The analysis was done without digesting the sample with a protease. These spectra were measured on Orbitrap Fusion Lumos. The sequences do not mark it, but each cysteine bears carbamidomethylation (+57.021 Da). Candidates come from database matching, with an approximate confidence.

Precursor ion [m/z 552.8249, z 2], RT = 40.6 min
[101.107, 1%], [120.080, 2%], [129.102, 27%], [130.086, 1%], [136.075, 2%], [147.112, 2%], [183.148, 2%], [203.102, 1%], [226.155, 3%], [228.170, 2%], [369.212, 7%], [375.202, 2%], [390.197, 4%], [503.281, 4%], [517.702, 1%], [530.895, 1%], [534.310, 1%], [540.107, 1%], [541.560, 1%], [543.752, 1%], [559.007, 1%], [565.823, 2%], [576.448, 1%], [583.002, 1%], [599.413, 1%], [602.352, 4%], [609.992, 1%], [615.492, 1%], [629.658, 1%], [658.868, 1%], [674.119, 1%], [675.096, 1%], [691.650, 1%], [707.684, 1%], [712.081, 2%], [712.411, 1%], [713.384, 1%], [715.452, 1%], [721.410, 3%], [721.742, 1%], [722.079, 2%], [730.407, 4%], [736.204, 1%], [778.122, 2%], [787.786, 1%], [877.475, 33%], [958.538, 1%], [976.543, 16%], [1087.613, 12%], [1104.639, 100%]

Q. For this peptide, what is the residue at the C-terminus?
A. Lysine, i.e. K.

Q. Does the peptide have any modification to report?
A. The answer is no.

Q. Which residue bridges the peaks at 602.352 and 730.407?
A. Here the gap is 128.055, a match for glutamine (Q) with its residue mass of 128.059.

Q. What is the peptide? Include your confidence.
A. KVFQVLNEK (99%)

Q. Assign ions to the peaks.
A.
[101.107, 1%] a1, [120.080, 2%] Imm-F, [129.102, 27%] y1-H2O, [130.086, 1%] y1-NH3, [136.075, 2%] ?, [147.112, 2%] y1, [183.148, 2%] ?, [203.102, 1%] ?, [226.155, 3%] ?, [228.170, 2%] b2, [369.212, 7%] ?, [375.202, 2%] int(VFQ), [390.197, 4%] y3, [503.281, 4%] y4, [517.702, 1%] ?, [530.895, 1%] ?, [534.310, 1%] ?, [540.107, 1%] ?, [541.560, 1%] ?, [543.752, 1%] ?, [559.007, 1%] ?, [565.823, 2%] ?, [576.448, 1%] ?, [583.002, 1%] ?, [599.413, 1%] ?, [602.352, 4%] y5, [609.992, 1%] ?, [615.492, 1%] ?, [629.658, 1%] ?, [658.868, 1%] ?, [674.119, 1%] ?, [675.096, 1%] ?, [691.650, 1%] ?, [707.684, 1%] ?, [712.081, 2%] ?, [712.411, 1%] ?, [713.384, 1%] y6-NH3, [715.452, 1%] b6, [721.410, 3%] ?, [721.742, 1%] ?, [722.079, 2%] ?, [730.407, 4%] y6, [736.204, 1%] ?, [778.122, 2%] ?, [787.786, 1%] ?, [877.475, 33%] y7, [958.538, 1%] b8, [976.543, 16%] y8, [1087.613, 12%] ?, [1104.639, 100%] precursor

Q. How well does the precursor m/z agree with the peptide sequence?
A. By calculation the m/z is 552.8242, which means an error of +1.2 ppm.

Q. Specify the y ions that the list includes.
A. y1, y3, y4, y5, y6, y7 and y8.

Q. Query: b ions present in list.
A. b2, b6 and b8.